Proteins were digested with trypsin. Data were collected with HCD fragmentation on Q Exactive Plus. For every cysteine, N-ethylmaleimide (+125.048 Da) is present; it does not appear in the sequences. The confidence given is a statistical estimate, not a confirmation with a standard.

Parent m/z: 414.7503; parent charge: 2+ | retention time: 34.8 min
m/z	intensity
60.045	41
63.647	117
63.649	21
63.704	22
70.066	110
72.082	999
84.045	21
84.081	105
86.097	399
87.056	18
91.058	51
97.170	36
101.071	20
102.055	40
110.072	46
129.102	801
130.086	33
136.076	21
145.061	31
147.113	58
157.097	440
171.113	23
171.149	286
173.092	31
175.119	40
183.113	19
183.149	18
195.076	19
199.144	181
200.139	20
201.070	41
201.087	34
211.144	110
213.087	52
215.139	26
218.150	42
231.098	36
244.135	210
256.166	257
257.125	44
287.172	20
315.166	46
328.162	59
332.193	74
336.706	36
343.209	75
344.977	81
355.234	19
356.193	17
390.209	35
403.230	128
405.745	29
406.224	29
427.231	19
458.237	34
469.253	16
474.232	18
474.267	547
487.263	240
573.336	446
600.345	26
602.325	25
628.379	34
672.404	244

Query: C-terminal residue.
Lysine, K.

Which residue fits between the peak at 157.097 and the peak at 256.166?
The step is 99.069; valine (V) has residue mass 99.068 and matches it.

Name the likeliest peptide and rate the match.
GVVVAANAK (99%)

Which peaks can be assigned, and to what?
  72.082 V immonium
  84.081 K-NH3 immonium
  87.056 N immonium
  129.102 a2+
  130.086 y1-NH3+
  147.113 y1+
  157.097 b2+
  171.113 VA internal
  171.149 VV-CO internal
  199.144 VV internal
  200.139 y2-H2O+
  218.150 y2+
  256.166 b3+
  257.125 AAN internal
  287.172 y6++
  315.166 y3-NH3+
  328.162 AANA internal
  332.193 y3+
  336.706 y7++
  355.234 b4+
  356.193 VAAN internal
  403.230 y4+
  405.745 p-H2O++
  474.267 y5+
  573.336 y6+
  672.404 y7+

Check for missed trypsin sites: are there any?
None present.